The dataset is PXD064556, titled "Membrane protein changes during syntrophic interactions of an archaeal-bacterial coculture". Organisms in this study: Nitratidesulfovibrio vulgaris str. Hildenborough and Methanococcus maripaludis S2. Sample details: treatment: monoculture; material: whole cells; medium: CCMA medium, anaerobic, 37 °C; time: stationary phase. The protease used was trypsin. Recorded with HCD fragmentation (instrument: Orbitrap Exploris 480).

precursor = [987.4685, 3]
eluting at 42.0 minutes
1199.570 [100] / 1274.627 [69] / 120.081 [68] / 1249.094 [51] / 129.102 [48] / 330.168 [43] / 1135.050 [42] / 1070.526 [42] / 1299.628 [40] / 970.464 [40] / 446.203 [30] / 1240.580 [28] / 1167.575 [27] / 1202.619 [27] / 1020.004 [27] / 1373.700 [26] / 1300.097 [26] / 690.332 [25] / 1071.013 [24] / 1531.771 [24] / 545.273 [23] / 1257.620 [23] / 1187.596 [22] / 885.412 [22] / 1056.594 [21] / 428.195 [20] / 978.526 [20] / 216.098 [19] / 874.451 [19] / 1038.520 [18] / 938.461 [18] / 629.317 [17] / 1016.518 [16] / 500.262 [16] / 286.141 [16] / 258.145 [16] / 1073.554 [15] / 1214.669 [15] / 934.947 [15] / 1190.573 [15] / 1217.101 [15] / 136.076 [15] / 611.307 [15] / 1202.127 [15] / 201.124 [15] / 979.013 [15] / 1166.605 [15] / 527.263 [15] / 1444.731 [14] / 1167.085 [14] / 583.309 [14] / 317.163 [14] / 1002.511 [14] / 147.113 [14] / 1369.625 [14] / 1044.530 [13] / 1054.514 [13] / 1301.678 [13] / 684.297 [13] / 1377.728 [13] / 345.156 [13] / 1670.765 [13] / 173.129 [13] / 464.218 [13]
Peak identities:
- y1, 147.113
- y5, 684.297
- y8, 1054.514
- y10, 1240.580
- y11, 1369.625
- y14, 1670.765
- y15²⁺, 885.412
- y16²⁺, 934.947
- y17²⁺, 970.464
- y18²⁺, 1020.004
- y19²⁺, 1070.526
- y20²⁺, 1135.050
- y21²⁺, 1199.570
- y22²⁺, 1249.094
- y23²⁺, 1299.628
- b3, 216.098
- b5, 464.218
- y1-H2O, 129.102
- y2-NH3, 258.145
- y21-CH4SO²⁺, 1167.575
- y21-H2O²⁺, 1190.573
- y22-CH4SO²⁺, 1217.101
- b4-H2O, 345.156
- b5-H2O, 446.203
- b6-H2O, 545.273
- int(TV-CO), 173.129
- int(TV), 201.124
- immonium F, 120.081
Hits:
1. AGSFTVEETVAVVETAEGEKEIMM(+15.99)MQK [weak, 40%]
2. AGSFTVEETVAVVETAEGEKEIM(+15.99)MMQK [very weak, 35%]
3. AGSFTVEETVAVVETAEGEKEIMMM(+15.99)QK [very weak, 20%]
Taxon: Methanococcus maripaludis
Probable co-eluting peptide: TLDISAVSNAQAIADEVEK (2+, m/z 987.51): b3 330.168, y6 690.332, y8 874.451, y9 1002.511, y10 1073.554, y11 1187.596, y12 1274.627, y13 1373.700, y14 1444.731, y15 1531.771